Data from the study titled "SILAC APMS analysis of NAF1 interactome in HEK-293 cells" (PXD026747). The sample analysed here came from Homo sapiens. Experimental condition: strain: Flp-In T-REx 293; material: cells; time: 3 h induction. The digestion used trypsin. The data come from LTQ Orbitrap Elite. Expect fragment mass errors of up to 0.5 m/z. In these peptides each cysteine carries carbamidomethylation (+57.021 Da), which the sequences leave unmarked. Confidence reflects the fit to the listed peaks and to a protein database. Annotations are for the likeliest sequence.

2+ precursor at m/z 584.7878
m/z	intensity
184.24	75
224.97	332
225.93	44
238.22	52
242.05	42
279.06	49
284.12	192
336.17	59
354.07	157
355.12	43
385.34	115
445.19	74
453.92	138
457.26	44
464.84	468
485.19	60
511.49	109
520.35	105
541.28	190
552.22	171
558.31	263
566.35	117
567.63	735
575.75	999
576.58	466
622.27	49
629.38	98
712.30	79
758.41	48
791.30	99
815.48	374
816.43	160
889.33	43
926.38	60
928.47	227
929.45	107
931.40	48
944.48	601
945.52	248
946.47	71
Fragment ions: 457.26 -> y3 +YIR[+6.0201] | 629.38 -> y5 +TA | 758.41 -> y6 +E | 815.48 -> y7 +G | 944.48 -> y8 +E | 541.28 -> y9²⁺ +H | 224.97 -> b2 +SH | 354.07 -> b3 +E | 712.30 -> b7 | 926.38 -> y8-H2O | 336.17 -> b3-H2O | 575.75 -> precursor-H2O²⁺ | 355.12 -> b3 M+1 | 816.43 -> y7 M+1 | 945.52 -> y8 M+1
Call: SHEGETAYIR[+6.0201] [very strong]
Mods: a heavy SILAC label on R10
Molecular formula: C43[13C]6H75N15O18
Theoretical neutral mass: 1167.5616 Da
Precursor error: -0.5 ppm
Bonds covered: 6 of 9
From protein: Serine/arginine-rich splicing factor 1 (SRSF1, Q07955)
Residues: 182-191